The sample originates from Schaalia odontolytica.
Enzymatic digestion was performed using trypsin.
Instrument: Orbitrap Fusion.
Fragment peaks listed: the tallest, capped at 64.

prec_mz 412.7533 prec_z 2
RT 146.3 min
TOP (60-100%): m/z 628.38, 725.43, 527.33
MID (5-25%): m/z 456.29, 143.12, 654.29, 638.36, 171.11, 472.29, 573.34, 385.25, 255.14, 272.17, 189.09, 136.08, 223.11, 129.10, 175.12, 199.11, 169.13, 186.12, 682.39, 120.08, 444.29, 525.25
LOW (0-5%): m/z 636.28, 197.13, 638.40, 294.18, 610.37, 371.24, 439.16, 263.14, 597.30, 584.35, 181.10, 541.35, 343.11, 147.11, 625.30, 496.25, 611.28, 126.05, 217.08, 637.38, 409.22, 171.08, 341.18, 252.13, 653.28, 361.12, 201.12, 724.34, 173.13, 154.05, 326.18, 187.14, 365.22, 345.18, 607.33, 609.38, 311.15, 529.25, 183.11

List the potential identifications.
VPTAAIPR (confidence 99%)

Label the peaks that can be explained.
175.12 y_1, 272.17 y_2, 385.25 y_3, 456.29 y_4, 527.33 y_5, 628.38 y_6, 725.43 y_7, 197.13 b_2, 255.14 y_2-NH3, 610.37 y_6-H2O, 169.13 a_2, 171.11 internal PT-CO, 181.10 internal PT-H2O, 199.11 internal PT, 341.18 internal PTAA

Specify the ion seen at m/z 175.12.
The peak at m/z 175.12 comes from y_1, that is, the last residue (R), charge 1+.

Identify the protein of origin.
Mercuric reductase (CYJ22_06925, A0A2I1HZL4), residues 383 to 390 (not unique: other genes encoding it, 2).

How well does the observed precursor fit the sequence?
m/z (calc) = 412.7531; error = +0.6 ppm.

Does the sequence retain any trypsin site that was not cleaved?
It has none.